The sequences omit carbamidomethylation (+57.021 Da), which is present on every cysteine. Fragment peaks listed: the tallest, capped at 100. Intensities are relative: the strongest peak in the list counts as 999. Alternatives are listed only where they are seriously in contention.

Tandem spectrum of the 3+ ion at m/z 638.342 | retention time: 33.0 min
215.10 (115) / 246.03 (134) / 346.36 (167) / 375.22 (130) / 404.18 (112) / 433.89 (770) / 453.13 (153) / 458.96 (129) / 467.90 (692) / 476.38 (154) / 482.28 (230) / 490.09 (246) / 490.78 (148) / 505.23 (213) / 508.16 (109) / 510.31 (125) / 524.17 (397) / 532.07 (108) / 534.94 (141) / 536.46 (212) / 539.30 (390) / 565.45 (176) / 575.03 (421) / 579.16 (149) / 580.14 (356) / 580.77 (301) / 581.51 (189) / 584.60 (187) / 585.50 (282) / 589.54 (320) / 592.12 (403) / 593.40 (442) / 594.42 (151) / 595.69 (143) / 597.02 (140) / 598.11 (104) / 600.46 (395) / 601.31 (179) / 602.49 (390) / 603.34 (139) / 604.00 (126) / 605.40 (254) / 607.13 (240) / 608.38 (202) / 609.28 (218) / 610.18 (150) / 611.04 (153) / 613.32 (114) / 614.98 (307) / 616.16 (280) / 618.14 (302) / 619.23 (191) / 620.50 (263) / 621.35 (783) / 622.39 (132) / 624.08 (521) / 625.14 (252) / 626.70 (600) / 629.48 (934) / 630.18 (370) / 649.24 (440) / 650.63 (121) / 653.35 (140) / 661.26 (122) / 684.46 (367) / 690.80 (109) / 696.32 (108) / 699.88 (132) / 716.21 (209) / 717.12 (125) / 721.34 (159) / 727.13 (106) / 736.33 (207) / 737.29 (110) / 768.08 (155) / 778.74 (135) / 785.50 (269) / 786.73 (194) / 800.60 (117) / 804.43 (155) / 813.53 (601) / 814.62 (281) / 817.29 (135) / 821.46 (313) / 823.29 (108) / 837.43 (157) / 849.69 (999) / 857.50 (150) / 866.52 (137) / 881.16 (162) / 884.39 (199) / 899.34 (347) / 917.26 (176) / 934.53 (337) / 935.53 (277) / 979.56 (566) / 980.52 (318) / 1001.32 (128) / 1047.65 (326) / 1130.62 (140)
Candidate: SSIGHIRDLPTSGSASTAR
Probability correct: 0.99
Runners-up: none close
PTMs: none
Chemical formula: C78H133N27O29
Share of listed intensity explained: 22%
Backbone bonds with an ion: 10 of 18
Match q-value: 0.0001
Measured neutral mass: 1912.004 Da
Ions assigned: 246.03 -> y2 | 467.90 -> y10²⁺ | 482.28 -> b5 | 505.23 -> y5 | 524.17 -> y11²⁺ | 589.54 -> b11²⁺ | 592.12 -> y6 | 649.24 -> y7 | 661.26 -> b13²⁺ | 736.33 -> y8 | 737.29 -> y8 M+1 | 813.53 -> y16²⁺ | 837.43 -> y9 | 866.52 -> b8 | 934.53 -> y10 | 979.56 -> b9 | 980.52 -> b9 M+1 | 1047.65 -> y11

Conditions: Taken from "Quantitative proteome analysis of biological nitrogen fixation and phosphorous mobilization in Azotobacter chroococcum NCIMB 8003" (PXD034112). Conditions of this sample: organism: Azotobacter chroococcum; strain: NCIMB 8003; material: cells. Enzyme used for proteolysis: trypsin. Acquisition: CID on Orbitrap Fusion. The fragment scans are low resolution (about ±0.5 m/z).